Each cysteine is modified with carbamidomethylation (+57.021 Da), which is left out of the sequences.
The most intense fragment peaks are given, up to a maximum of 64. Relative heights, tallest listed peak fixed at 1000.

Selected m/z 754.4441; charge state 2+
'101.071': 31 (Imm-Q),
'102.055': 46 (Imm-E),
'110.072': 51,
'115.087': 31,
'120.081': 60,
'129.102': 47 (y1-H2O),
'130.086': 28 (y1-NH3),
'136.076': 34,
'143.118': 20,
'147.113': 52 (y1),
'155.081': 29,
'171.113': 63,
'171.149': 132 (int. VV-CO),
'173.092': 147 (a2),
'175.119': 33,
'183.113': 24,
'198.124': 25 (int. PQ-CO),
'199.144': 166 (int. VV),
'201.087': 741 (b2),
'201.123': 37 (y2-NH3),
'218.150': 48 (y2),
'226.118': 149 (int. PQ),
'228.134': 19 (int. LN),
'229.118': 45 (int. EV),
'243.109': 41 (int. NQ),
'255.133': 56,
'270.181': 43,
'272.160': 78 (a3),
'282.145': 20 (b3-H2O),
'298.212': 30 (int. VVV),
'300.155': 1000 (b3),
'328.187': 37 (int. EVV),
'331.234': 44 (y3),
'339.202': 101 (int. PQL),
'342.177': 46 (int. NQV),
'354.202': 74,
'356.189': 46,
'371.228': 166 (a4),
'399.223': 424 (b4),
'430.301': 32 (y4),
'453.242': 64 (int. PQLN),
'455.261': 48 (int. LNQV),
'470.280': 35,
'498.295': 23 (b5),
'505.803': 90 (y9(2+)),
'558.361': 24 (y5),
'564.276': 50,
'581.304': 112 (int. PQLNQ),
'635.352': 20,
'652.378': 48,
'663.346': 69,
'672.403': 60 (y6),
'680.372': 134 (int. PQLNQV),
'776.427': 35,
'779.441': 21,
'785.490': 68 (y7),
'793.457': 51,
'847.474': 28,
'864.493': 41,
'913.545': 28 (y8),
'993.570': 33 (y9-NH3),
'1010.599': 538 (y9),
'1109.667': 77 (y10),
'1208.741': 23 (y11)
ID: AEVVVPQLNQVLAK
Assignment confidence: 0.99
Elemental formula: C68H118N18O20
Mass error: -2.2 ppm
Explained intensity: 84%
Bonds covered: 12 of 13
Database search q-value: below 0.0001
From protein: Adenylosuccinate lyase (purB, A0ABR4RCY5)
Residues: 143-156
Protein's organism: Bordetella bronchiseptica
Residues the ladder does not order: A1-E2

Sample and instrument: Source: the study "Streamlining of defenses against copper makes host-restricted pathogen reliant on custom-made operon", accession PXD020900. Derived from Bordetella bronchiseptica. Sample conditions: material: cells; medium: Stainer-Scholte medium. Digestion of the proteins employed trypsin. Acquisition was done on Q Exactive.